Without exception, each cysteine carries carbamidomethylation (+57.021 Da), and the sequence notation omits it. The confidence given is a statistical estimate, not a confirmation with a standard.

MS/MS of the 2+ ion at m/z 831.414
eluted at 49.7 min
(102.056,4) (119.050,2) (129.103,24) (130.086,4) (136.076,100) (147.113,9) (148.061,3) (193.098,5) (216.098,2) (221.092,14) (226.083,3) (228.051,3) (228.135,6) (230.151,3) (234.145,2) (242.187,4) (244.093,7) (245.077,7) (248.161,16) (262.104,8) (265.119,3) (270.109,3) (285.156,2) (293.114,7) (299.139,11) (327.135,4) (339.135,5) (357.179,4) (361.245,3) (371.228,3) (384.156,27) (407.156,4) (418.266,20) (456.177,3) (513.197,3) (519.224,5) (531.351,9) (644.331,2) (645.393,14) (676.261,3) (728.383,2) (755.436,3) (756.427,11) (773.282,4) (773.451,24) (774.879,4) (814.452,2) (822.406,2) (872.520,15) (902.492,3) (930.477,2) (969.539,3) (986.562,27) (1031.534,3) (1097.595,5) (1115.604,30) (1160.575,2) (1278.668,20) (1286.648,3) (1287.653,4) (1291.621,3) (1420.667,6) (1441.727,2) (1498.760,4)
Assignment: YGYYENVQNLGITK
Est. probability: 99%
Modified residues: none
Elemental formula: C76H112N18O24
Theoretical neutral mass: 1660.8097 Da
Explained intensity: 84%
Source protein: Uncharacterized protein LOC116290565 (LOC116290565, A0A6P8HLJ6)
Residues: 140-153
Measured neutral mass: 1660.813 Da
Termini: one end was not made by the enzyme
Order taken from the database: none
Labelled peaks: 136.076 -> Y immonium, 1115.604 -> y10+, 384.156 -> b3+, 986.562 -> y9+, 129.103 -> y1-H2O+, 773.451 -> y7+, 418.266 -> y4+, 1278.668 -> y11+, 248.161 -> y2+, 872.520 -> y8+, 645.393 -> y6+, 221.092 -> b2+, 299.139 -> internal YY-CO, 756.427 -> y7-NH3+, 531.351 -> y5+, 147.113 -> y1+, 244.093 -> internal EN, 293.114 -> internal YE, 228.135 -> internal VQ, 193.098 -> a2+, 1097.595 -> y10-H2O+, 102.056 -> E immonium, 773.282 -> b6-NH3+, 1498.760 -> y13+, 327.135 -> internal YY, 130.086 -> y1-NH3+, 407.156 -> internal YEN, 513.197 -> internal GYYE, 755.436 -> y7-H2O+, 230.151 -> y2-H2O+, 969.539 -> y9-NH3+, 361.245 -> y3+, 226.083 -> internal EN-H2O, 676.261 -> b5+, 265.119 -> internal YE-CO, 456.177 -> internal YYE, 822.406 -> precursor-H2O++, 285.156 -> internal NLG, 216.098 -> internal EN-CO, 1441.727 -> y12+

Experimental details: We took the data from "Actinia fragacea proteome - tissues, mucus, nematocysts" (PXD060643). In terms of species, the sample is from Actinia fragacea. The sample: extract: SDT buffer protein extract, trypsin digest. Protease: trypsin. The mass spectrometer used was Q Exactive HF, with HCD as the fragmentation method.